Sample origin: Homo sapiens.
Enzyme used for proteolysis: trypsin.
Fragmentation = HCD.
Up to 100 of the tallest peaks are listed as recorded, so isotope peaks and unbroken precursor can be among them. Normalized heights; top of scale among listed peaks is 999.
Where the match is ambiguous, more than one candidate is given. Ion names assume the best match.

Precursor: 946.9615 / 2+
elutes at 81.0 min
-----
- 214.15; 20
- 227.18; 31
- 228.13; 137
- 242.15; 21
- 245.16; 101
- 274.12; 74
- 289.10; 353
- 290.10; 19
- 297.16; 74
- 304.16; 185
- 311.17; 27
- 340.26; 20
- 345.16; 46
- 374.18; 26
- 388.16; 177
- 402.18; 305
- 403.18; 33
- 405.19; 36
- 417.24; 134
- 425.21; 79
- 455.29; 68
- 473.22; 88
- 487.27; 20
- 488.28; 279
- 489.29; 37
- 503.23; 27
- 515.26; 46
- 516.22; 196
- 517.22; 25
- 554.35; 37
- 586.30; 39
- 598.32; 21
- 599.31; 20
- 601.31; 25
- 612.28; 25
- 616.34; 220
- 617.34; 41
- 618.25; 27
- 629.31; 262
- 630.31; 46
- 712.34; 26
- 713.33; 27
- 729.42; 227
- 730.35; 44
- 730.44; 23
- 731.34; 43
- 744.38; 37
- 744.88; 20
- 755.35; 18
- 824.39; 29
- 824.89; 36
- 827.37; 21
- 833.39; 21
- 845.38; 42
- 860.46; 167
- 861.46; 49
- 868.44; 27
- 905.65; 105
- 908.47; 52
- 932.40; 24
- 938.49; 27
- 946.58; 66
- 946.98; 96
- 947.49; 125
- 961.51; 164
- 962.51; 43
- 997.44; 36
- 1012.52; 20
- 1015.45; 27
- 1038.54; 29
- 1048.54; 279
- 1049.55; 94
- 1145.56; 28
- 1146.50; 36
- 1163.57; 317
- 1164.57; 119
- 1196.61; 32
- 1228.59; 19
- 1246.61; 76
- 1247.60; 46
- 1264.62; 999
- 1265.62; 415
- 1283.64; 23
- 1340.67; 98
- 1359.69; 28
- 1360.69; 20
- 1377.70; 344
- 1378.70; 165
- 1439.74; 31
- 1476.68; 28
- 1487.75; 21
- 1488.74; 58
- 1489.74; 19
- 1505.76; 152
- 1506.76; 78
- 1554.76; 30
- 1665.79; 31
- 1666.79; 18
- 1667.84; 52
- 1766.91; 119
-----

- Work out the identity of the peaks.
  y11: 1264.62
y11 iso1: 1265.62
int. C[+57.0215]Q: 289.10
y12: 1377.70
y10: 1163.57
int. LC[+57.0215]Q: 402.18
y9: 1048.54
y4: 488.28
b5: 629.31
y6: 729.42
y5: 616.34
b4: 516.22
y2: 304.16
b3: 388.16
y7: 860.46
y12 iso1: 1378.70
y8: 961.51
y13: 1505.76
b2: 228.13
y3: 417.24
y10 iso1: 1164.57
y9 iso1: 1049.55
y13 iso1: 1506.76
y11-H2O: 1246.61
int. LC[+57.0215]: 274.12
y13-NH3: 1488.74
y7 iso1: 861.46
y11-H2O iso1: 1247.60
int. LC[+57.0215]QI: 515.26
b5 iso1: 630.31
b6: 730.35
y8 iso1: 962.51
b7: 845.38
y5 iso1: 617.34
y4 iso1: 489.29
y13-H2O^2: 744.38
y14-NH3^2: 824.89
int. LC[+57.0215]Q iso1: 403.18
y14: 1665.79
y14-H2O^2: 824.39
y10-H2O: 1145.56
y12-H2O: 1359.69
b13: 1476.68
int. C[+57.0215]QIT: 503.23
b9-H2O: 1015.45
b6-NH3: 713.33
b6-H2O: 712.34
b4 iso1: 517.22
a5: 601.31
b5-NH3: 612.28
b8: 932.40
int. QI: 242.15
y14^2: 833.39
b7-H2O: 827.37
y13-H2O: 1487.75
int. QI-CO: 214.15
y12-H2O iso1: 1360.69
y5-NH3: 599.31
y13-H2O^2 iso1: 744.88
int. C[+57.0215]Q iso1: 290.10
y13-NH3 iso1: 1489.74
y14 iso1: 1666.79

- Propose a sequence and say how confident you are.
  [+43.0058]-ALC[+57.0215]QITDSTMLQAIER [99%]

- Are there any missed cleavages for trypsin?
  No site was missed.